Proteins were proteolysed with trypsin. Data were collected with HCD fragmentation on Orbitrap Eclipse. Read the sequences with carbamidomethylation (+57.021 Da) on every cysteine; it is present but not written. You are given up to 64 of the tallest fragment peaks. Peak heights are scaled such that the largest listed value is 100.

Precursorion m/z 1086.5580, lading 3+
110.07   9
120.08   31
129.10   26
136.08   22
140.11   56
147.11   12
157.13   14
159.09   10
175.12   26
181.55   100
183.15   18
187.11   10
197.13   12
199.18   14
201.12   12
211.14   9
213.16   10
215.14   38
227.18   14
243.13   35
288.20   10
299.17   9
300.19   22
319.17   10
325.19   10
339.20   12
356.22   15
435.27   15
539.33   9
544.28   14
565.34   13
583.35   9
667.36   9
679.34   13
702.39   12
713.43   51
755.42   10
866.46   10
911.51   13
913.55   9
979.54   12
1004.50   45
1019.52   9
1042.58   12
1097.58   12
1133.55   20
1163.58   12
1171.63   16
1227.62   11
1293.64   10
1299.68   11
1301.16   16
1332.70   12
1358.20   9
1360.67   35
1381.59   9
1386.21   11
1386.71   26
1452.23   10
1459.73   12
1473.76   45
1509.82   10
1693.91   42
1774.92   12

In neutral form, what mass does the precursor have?
The m/z less the proton mass (1.00728), all multiplied by 3, is 3256.652 Da.

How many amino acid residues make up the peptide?
29 residues long.

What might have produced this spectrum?
* ELLMGIFEMGWEKPSPIQEESIPIALSGR [98%]

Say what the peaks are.
120.08: imm F
159.09: imm W
175.12: y_1
215.14: a_2
243.13: b_2
319.17: y_3
339.20: internal PIQ
356.22: b_3
544.28: b_5
713.43: y_7
755.42: y_14^2+
911.51: y_17^2+
913.55: y_9
1042.58: y_10
1097.58: y_20^2+
1171.63: y_11
1227.62: y_22^2+
1299.68: y_12
1301.16: y_23^2+
1386.21: y_25^2+
1386.71: y_25^2+ M+1
1509.82: y_14
1693.91: y_16

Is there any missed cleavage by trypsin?
Zero.

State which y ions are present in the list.
y1, y3, y7, y9, y10, y11, y12, y14, y16, y17, y20, y22, y23 and y25.